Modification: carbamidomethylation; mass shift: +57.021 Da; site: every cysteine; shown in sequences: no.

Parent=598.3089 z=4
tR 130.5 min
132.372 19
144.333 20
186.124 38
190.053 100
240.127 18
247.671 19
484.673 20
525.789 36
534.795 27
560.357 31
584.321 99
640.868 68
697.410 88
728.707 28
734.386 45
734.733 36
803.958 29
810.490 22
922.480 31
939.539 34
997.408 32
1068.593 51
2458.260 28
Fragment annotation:
560.357	y5
697.410	y6
810.490	y7
939.539	y8
1068.593	y9
534.795	y9 2+
584.321	y10 2+
640.868	y11 2+
803.958	y14 2+
734.386	y19 3+
190.053	b1
997.408	b8
525.789	y9-H2O 2+
Match: (+42.01)-M(+15.99)NVDHEVNLLVEEIHRLGSK (confidence 0.99)
PTMs: acetylation on the N-terminus and oxidation on M1
Backbone bonds with an ion: 10 of 19
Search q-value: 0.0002
Source protein: Costars family protein ABRACL (ABRACL, Q9P1F3)
Position in protein: 1-20
Taxon: Homo sapiens
Stretches of unproven order: N2-E6, V7-N8, R16-K20

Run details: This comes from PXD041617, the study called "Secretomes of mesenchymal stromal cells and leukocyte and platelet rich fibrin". Sample: Homo sapiens. Sample conditions: material: L-PRF conditioned medium; extract: conditioned medium, 3 kDa ultrafiltration. Cleavage enzyme: trypsin. Mass spectrometer LTQ Orbitrap Elite, fragmentation HCD.